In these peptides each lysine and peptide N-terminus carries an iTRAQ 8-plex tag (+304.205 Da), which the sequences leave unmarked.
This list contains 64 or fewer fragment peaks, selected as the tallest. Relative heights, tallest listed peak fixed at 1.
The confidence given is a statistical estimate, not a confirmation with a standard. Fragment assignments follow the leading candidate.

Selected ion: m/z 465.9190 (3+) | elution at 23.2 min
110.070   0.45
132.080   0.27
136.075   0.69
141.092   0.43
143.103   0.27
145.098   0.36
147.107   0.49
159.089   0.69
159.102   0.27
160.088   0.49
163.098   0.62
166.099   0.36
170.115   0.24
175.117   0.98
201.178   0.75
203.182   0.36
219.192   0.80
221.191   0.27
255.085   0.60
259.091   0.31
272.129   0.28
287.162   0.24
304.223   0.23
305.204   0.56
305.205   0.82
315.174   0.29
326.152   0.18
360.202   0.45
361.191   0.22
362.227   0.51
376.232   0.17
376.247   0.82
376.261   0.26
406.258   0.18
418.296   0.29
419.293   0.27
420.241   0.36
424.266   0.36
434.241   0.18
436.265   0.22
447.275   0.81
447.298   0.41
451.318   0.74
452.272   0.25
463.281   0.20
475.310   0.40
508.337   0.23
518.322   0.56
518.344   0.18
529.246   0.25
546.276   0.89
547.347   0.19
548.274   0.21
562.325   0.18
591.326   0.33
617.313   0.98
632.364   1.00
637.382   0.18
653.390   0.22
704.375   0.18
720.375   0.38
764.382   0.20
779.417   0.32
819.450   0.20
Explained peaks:
175.117  y1
360.202  y3
546.276  y4
617.313  y5
764.382  y6
376.247  b1
518.322  b3
632.364  b4
529.246  y4-NH3
419.293  a2
159.089  W immonium
Possible identities:
1) AAANFAWANR - 99%
Modifications: only the fixed ones
Elemental formula: C56[13C]7H94N19[15N]O16
Monoisotopic mass: 1394.7362 Da
Share of listed intensity explained: 27%
Backbone bonds with an ion: 7 of 9
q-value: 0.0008
Taxon: Thermococcus eurythermalis
Neutral mass: 1394.735 Da

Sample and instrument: Biological source: Thermococcus eurythermalis. The sample: strain: A501; material: cells; medium: Thermococcales rich medium; genome: CP008887-CP008888. Digestion: trypsin. Data acquired on TripleTOF 5600.